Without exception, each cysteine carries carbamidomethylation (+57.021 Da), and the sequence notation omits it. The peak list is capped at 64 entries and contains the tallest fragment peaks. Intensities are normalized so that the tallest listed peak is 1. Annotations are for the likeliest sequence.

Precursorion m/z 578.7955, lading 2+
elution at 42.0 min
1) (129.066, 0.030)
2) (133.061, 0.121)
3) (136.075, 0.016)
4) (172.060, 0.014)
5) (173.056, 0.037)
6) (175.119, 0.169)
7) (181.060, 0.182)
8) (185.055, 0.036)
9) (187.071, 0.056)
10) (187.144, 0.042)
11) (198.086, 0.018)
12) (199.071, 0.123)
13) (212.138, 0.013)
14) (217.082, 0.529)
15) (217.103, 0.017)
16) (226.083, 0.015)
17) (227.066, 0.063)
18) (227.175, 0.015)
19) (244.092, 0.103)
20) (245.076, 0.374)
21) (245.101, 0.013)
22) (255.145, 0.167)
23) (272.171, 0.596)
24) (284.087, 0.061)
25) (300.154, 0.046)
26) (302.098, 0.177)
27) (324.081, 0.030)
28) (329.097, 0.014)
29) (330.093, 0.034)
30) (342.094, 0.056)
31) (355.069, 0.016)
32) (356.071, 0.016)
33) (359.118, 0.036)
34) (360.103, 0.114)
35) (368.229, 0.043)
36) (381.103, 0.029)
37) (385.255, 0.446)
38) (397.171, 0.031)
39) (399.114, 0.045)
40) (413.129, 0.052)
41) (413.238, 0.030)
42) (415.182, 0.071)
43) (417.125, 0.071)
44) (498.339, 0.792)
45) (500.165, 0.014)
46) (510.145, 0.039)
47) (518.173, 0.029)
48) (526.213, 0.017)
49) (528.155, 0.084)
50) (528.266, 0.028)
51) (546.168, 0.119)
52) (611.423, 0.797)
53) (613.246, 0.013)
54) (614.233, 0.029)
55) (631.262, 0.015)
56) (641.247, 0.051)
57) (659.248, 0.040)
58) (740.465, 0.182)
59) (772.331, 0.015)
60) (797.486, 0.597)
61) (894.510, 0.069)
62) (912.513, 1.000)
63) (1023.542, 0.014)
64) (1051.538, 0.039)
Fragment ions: 175.119 -> y1, 272.171 -> y2, 385.255 -> y3, 498.339 -> y4, 611.423 -> y5, 740.465 -> y6, 797.486 -> y7, 912.513 -> y8, 245.076 -> b2, 360.103 -> b3, 417.125 -> b4, 546.168 -> b5, 659.248 -> b6, 772.331 -> b7, 255.145 -> y2-NH3, 368.229 -> y3-NH3, 894.510 -> y8-H2O, 1023.542 -> y9-H2O, 227.066 -> b2-H2O, 342.094 -> b3-H2O, 399.114 -> b4-H2O, 528.155 -> b5-H2O, 641.247 -> b6-H2O, 217.082 -> a2, 518.173 -> a5, 173.056 -> int. DG, 187.071 -> int. GE, 227.175 -> int. IL, 300.154 -> int. GEI, 302.098 -> int. Q(deam)DG, 413.238 -> int. GEIL, 415.182 -> int. DGEI
Peptide: DQ(deam)DGEILLPR
Probability: 99%
Chemical formula: C49H81N13O19
Calculated mass: 1155.5772 Da
Share of listed intensity explained: 85%
Species: Homo sapiens
Measured neutral mass: 1155.576 Da

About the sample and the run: The sample was prepared from Homo sapiens. Protein digestion was performed with trypsin. Fragmentation used: HCD.